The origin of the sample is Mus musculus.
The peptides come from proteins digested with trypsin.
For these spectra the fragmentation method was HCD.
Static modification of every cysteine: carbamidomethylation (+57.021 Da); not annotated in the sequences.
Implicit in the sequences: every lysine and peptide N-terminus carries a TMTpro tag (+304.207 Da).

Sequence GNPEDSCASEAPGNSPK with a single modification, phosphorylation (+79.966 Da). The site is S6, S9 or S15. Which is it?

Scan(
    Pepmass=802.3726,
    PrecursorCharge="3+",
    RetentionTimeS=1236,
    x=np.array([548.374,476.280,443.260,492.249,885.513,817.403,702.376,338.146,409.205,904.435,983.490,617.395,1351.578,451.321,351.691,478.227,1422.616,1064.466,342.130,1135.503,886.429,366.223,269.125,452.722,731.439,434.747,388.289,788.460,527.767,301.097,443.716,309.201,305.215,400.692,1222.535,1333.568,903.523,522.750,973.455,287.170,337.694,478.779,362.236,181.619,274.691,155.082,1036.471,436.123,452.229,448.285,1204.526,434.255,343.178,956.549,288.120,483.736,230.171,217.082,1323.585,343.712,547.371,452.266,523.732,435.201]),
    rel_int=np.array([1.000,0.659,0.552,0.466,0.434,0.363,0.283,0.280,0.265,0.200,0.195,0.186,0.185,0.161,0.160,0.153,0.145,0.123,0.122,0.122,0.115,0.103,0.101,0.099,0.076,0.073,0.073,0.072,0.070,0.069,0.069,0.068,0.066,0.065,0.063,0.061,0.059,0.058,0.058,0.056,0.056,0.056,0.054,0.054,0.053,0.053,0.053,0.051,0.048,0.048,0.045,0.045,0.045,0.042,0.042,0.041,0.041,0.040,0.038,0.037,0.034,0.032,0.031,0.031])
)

Site assignment: S15 (GNPEDSCASEAPGNS[Phospho]PK). S15 accounts for y6^2+ at 492.249, y6 at 983.490 and b10 at 1351.578, which S9 cannot do. The assignment to S15 agrees with y6^2+ at 492.249, b6 at 904.435 and y6 at 983.490, while the assignment to S6 does not.

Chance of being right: 99%
Ion assignments: 155.08 int PG, 217.08 int SE, 269.13 int PGN, 274.69 y2^2+, 288.12 int ASE, 305.22 cleaved tag, 309.20 y3-H3PO4^2+, 342.13 int PED, 362.24 b1, 366.22 y4-H3PO4^2+, 436.12 int PGNS[Phospho], 443.26 y6-H3PO4^2+, 448.29 a2, 451.32 y1, 476.28 b2, 478.78 y7-H3PO4^2+, 483.74 y6-NH3^2+, 492.25 y6^2+, 527.77 y7^2+, 548.37 y2, 617.40 y3-H3PO4, 702.38 b4, 731.44 y4-H3PO4, 788.46 y5-H3PO4, 817.40 b5, 885.51 y6-H3PO4, 886.43 y5, 904.44 b6, 956.55 y7-H3PO4, 973.46 y16-H3PO4^2+, 983.49 y6, 1036.47 a7, 1064.47 b7, 1135.50 b8, 1204.53 b9-H2O, 1222.54 b9, 1323.59 a10, 1333.57 b10-H2O, 1351.58 b10, 1422.62 b11